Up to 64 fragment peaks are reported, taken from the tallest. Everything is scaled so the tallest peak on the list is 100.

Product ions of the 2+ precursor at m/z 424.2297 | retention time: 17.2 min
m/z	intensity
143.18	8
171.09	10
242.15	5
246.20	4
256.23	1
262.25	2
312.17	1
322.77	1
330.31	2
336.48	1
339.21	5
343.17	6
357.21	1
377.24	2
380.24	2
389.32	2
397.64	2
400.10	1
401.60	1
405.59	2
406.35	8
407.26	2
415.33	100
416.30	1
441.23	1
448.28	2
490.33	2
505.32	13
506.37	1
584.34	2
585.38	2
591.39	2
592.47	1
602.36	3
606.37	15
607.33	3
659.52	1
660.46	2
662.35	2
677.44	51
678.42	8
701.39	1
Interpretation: GIATGSDVK
P(correct): 99%
Calculated mass: 846.4447 Da | Backbone bonds with an ion: 4 of 8 | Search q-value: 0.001 | Neutral mass: 846.445 Da
Labelled peaks:
143.18	8	a2
171.09	10	b2
242.15	5	b3
246.20	4	y2
256.23	1	?
262.25	2	?
312.17	1	?
322.77	1	?
330.31	2	?
336.48	1	?
339.21	5	y7++
343.17	6	?
357.21	1	?
377.24	2	?
380.24	2	?
389.32	2	?
397.64	2	?
400.10	1	?
401.60	1	?
405.59	2	?
406.35	8	?
407.26	2	?
415.33	100	parent-H2O++
416.30	1	?
441.23	1	?
448.28	2	?
490.33	2	?
505.32	13	y5
506.37	1	y5 13C
584.34	2	b7-H2O
585.38	2	?
591.39	2	?
592.47	1	?
602.36	3	b7
606.37	15	y6
607.33	3	y6 13C
659.52	1	?
660.46	2	?
662.35	2	?
677.44	51	y7
678.42	8	y7 13C
701.39	1	?

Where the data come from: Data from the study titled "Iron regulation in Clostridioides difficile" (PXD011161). The analysed material came from Clostridioides difficile 050-P50-2011. Experimental condition: material: cells (cytoplasmic proteome); genotype: wild type; treatment: low iron; dose: 0.2 µM iron; time: exponential growth phase; medium: Clostridium difficile minimal medium (CDMM). The enzyme used for digestion was trypsin. Which instrument and fragmentation? LTQ Orbitrap Elite and CID. Fragment masses are of low resolution, good to about 0.5 m/z.